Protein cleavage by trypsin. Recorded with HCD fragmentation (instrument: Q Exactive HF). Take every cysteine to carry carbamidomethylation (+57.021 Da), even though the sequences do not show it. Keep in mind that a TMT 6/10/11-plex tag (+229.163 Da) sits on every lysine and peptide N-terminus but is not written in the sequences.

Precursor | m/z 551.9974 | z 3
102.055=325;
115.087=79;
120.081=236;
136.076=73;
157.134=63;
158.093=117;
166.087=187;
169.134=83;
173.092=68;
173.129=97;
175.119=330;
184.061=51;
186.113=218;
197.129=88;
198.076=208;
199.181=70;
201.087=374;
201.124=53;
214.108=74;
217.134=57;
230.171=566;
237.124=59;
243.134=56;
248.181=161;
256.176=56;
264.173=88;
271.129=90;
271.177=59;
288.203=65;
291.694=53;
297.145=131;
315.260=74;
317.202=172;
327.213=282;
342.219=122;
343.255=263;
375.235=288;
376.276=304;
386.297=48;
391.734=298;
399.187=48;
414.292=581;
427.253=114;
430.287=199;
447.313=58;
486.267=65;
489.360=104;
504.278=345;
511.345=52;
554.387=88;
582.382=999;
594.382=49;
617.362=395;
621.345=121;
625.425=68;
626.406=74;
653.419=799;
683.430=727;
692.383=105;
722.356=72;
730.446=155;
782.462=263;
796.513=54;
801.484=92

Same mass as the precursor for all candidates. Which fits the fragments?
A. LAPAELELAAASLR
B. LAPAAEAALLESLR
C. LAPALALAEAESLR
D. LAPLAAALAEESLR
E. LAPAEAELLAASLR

LAPAAEAALLESLR (B).

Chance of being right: 0.99
What each peak is:
102.055 E immonium
158.093 y1-NH3
173.092 internal AE-CO
173.129 internal SL-CO
175.119 y1
201.087 internal AE
201.124 internal SL
230.171 cleaved tag
243.134 internal LE
271.177 y2-NH3
288.203 y2
315.260 a1
343.255 b1
375.235 y3
386.297 a2
414.292 b2
427.253 internal ALLE
486.267 y4-H2O
504.278 y4
511.345 b3
554.387 a4
582.382 b4
617.362 y5
625.425 a5
653.419 b5
730.446 y6
782.462 b6
801.484 y7